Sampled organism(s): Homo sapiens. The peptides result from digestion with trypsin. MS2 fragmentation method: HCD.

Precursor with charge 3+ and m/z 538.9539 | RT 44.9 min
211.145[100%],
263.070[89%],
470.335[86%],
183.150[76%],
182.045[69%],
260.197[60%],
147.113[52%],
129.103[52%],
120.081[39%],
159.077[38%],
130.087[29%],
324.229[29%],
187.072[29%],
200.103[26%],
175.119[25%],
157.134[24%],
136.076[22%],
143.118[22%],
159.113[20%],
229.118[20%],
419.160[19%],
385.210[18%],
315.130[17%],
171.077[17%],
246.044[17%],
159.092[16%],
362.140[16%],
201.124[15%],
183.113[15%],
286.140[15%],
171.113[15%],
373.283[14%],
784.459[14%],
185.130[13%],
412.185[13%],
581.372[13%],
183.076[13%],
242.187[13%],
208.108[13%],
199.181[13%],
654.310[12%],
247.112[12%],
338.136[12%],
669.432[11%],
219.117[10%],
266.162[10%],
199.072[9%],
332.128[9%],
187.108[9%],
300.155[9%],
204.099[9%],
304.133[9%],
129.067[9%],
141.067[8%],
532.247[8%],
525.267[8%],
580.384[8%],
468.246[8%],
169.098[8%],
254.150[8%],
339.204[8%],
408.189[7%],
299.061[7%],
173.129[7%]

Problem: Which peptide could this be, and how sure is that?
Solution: DM[Oxidation]VGLDALDAQPLLK (99%)

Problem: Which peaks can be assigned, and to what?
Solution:
m/z 147.113: y1
m/z 260.197: y2
m/z 373.283: y3
m/z 470.335: y4
m/z 669.432: y6
m/z 784.459: y7
m/z 263.070: b2
m/z 362.140: b3
m/z 419.160: b4
m/z 532.247: b5
m/z 129.103: y1-H2O
m/z 130.087: y1-NH3
m/z 242.187: y2-H2O
m/z 581.372: y5-NH3
m/z 199.072: b2-CH4SO
m/z 468.246: b5-CH4SO
m/z 654.310: b7-CH4SO
m/z 286.140: internal GLD
m/z 300.155: internal LDA
m/z 304.133: internal M[Oxidation]VG
m/z 315.130: internal DAQ
m/z 324.229: internal PLL
m/z 339.204: internal QPL
m/z 385.210: internal VGLD
m/z 412.185: internal DAQP

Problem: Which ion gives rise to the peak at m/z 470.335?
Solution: m/z 470.335 represents y4, namely the last 4 residues (PLLK), charge 1+.

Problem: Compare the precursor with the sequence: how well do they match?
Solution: The mass error is +4.0 ppm, as the calculated m/z is 538.9518.